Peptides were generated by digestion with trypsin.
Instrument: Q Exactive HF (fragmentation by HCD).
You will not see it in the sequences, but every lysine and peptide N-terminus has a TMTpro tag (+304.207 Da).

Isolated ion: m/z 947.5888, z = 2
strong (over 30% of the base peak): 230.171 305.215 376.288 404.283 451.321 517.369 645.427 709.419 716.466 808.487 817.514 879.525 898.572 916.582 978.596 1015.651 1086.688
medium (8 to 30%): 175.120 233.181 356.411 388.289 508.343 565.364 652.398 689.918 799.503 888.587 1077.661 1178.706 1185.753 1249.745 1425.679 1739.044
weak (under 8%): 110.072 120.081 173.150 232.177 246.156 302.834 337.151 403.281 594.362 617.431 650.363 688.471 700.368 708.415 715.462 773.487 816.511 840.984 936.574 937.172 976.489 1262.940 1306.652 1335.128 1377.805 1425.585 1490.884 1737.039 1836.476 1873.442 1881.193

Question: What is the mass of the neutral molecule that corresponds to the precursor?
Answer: Computed: 1893.163 Da. Method: (m/z − 1.00728) × 2.

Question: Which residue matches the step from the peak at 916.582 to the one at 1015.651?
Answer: A residue mass of 99.068, that of valine (V), matches the observed gap of 99.069.

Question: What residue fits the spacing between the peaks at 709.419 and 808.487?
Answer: A residue mass of 99.068, that of valine (V), matches the observed gap of 99.068.

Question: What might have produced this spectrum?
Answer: VLQATVVAVGSGGK, 99%

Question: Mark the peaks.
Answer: {"451.321": "y_1", "508.343": "y_2", "565.364": "y_3", "652.398": "y_4", "709.419": "y_5", "808.487": "y_6", "879.525": "y_7", "978.596": "y_8", "1077.661": "y_9", "1178.706": "y_10", "1249.745": "y_11", "1377.805": "y_12", "1490.884": "y_13", "404.283": "b_1", "517.369": "b_2", "645.427": "b_3", "716.466": "b_4", "817.514": "b_5", "916.582": "b_6", "1015.651": "b_7", "1086.688": "b_8", "1185.753": "b_9", "799.503": "b_5-H2O", "898.572": "b_6-H2O", "376.288": "a_1", "617.431": "a_3", "688.471": "a_4", "888.587": "a_6", "305.215": "tag ion"}

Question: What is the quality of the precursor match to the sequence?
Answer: The calculated m/z comes out at 947.5845, for an error of +4.5 ppm.